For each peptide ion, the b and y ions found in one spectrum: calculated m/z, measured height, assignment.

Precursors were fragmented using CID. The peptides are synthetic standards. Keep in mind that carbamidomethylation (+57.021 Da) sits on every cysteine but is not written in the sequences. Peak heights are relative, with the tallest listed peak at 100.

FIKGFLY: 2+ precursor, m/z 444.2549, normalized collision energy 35
182.081 60 y_1
261.160 16 b_2
295.165 7 y_2
314.179 1 y_5^2+
353.718 10 b_6^2+
389.255 2 b_3
499.255 1 y_4
593.345 7 b_5
627.350 51 y_5
706.429 100 b_6
740.434 2 y_6

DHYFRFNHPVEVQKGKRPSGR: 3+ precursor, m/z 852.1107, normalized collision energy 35
416.156 75 b_3
556.836 100 y_10^2+
719.326 50 b_5
721.834 50 b_11^2+
757.443 25 y_7
787.947 75 y_14^2+
835.397 25 b_13^2+
918.503 50 y_16^2+
980.437 25 b_7
1070.088 50 y_18^2+
1117.496 75 b_8
1118.580 25 b_18^2+
1190.607 50 b_20^2+

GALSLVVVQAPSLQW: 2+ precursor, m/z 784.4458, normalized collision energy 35
329.182 2 b_4
333.156 5 y_2
442.266 4 b_5
541.334 32 b_6
630.325 49 y_5
640.403 53 b_7
701.362 51 y_6
739.471 45 b_8
829.420 66 y_7
867.530 34 b_9
928.489 100 y_8
938.567 47 b_10
1027.557 73 y_9
1035.620 2 b_11
1122.652 3 b_12
1126.625 11 y_10
1235.736 14 b_13
1239.710 3 y_11
1326.742 5 y_12
1363.794 20 b_14

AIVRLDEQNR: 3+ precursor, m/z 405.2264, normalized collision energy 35
185.128 15 b_2
334.708 2 b_6^2+
399.229 1 b_7^2+
417.220 2 y_3
465.741 5 y_7^2+
515.275 100 y_8^2+
546.263 1 y_4
571.817 3 y_9^2+

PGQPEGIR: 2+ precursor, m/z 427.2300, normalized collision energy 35
155.081 6 b_2
175.119 7 y_1
283.140 49 b_3
288.203 1 y_2
345.224 10 y_3
350.193 2 y_6^2+
380.193 2 b_4
474.267 3 y_4
509.235 4 b_5
571.320 100 y_5
679.341 2 b_7
699.378 8 y_6
756.400 12 y_7

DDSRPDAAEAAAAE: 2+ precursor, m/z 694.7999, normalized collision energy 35
219.098 5 y_2
290.135 2 y_3
361.172 3 y_4
414.678 2 b_8^2+
432.209 4 y_5
474.194 3 b_4
514.718 5 b_10^2+
550.236 19 b_11^2+
561.251 3 y_6
579.773 3 y_12^2+
585.755 69 b_12^2+
621.273 100 b_13^2+
632.289 1 y_7
637.286 3 y_13^2+
686.274 8 b_6
757.311 1 b_7
828.348 4 b_8
915.405 3 y_10
957.391 7 b_9
1028.428 7 b_10
1099.465 14 b_11
1170.502 20 b_12
1241.539 2 b_13

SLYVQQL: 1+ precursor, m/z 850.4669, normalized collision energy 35
260.160 3 y_2
364.187 26 b_3
388.219 21 y_3
463.255 33 b_4
487.287 15 y_4
591.314 44 b_5
650.351 37 y_5
719.372 100 b_6